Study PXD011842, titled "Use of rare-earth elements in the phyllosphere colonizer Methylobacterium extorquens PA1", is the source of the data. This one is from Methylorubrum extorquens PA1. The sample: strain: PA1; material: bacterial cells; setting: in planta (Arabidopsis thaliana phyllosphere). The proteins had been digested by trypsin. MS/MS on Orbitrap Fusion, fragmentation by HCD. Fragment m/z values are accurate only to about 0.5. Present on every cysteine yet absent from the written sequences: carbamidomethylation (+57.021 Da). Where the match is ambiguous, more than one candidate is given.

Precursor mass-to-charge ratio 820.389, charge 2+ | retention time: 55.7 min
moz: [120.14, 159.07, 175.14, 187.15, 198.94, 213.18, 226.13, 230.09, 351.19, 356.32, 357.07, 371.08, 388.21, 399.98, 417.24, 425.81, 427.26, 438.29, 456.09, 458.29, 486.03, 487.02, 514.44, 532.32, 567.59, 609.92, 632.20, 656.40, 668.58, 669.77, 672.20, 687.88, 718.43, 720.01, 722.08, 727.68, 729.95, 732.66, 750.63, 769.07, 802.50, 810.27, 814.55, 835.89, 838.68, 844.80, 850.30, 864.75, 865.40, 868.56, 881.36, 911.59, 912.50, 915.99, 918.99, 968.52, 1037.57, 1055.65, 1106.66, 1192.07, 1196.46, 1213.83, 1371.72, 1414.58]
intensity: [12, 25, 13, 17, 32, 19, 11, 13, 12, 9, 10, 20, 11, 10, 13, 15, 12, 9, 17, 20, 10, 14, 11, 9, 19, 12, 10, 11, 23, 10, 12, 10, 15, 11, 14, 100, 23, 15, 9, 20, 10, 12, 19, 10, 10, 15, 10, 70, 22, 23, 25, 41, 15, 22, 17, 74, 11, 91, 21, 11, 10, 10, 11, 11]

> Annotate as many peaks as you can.
* 175.14 = y1
* 417.24 = y3
* 532.32 = y4
* 814.55 = y7
* 911.59 = y8
* 968.52 = y9
* 1055.65 = y10
* 727.68 = y13(2+)
* 187.15 = b2
* 1037.57 = b10
* 159.07 = immonium W
* 912.50 = y8 M+1

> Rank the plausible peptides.
- VSPDWSGPPNADEIR: secure, 99%